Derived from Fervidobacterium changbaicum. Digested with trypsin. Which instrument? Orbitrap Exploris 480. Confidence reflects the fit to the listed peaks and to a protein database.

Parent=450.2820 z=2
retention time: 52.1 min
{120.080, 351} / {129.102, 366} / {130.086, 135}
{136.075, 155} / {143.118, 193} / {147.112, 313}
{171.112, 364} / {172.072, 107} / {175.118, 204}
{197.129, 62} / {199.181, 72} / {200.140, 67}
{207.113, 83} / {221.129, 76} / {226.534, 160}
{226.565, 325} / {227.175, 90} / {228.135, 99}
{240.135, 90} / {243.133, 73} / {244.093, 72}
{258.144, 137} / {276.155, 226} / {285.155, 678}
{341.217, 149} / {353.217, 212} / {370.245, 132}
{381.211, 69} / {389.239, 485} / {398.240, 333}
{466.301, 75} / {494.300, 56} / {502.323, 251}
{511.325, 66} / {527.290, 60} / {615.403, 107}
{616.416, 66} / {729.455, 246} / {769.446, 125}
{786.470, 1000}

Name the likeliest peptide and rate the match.
1. IGNLILEK (confidence 99%)

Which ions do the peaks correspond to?
  786.47 y7
  285.16 b3
  389.24 y3
  129.10 y1-H2O
  171.11 b2
  398.24 b4
  147.11 y1
  502.32 y4
  729.46 y6
  276.16 y2
  143.12 a2
  341.22 int(NLI)
  258.14 y2-H2O
  130.09 y1-NH3
  370.25 a4
  769.45 y7-NH3
  172.07 int(GN)
  615.40 y5
  228.14 int(NL)
  227.18 int(LI)
  243.13 int(LE)
  199.18 int(LI-CO)
  381.21 b4-NH3
  200.14 int(NL-CO)
  511.33 b5
  494.30 b5-NH3